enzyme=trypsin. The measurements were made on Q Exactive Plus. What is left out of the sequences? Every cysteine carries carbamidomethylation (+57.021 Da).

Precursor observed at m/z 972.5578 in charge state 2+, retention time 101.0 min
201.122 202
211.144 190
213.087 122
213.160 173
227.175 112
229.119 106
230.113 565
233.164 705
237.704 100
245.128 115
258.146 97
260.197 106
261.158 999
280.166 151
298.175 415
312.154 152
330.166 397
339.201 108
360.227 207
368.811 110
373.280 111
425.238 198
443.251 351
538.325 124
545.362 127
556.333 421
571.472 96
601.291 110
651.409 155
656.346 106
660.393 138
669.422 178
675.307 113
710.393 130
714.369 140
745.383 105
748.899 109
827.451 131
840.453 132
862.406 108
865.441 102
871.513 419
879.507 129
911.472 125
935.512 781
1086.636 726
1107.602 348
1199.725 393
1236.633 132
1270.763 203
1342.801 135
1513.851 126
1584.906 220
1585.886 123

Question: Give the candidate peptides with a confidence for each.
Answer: FLVADGAAILAELDTALLK (confidence 99%)

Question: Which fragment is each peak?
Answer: 260.197 y2; 373.280 y3; 545.362 y5; 660.393 y6; 1086.636 y10; 1199.725 y11; 1270.763 y12; 1513.851 y15; 1584.906 y16; 261.158 b2; 360.227 b3; 745.383 b8; 748.899 y15-NH3++; 656.346 b7-H2O; 840.453 b9-H2O; 233.164 a2; 312.154 int(LDT-H2O); 330.166 int(LDT)

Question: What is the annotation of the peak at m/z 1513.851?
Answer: The signal at m/z 1513.851 corresponds to y15, namely the last 15 residues (DGAAILAELDTALLK), charge 1+.

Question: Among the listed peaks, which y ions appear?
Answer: y2, y3, y5, y6, y10, y11, y12, y15 and y16.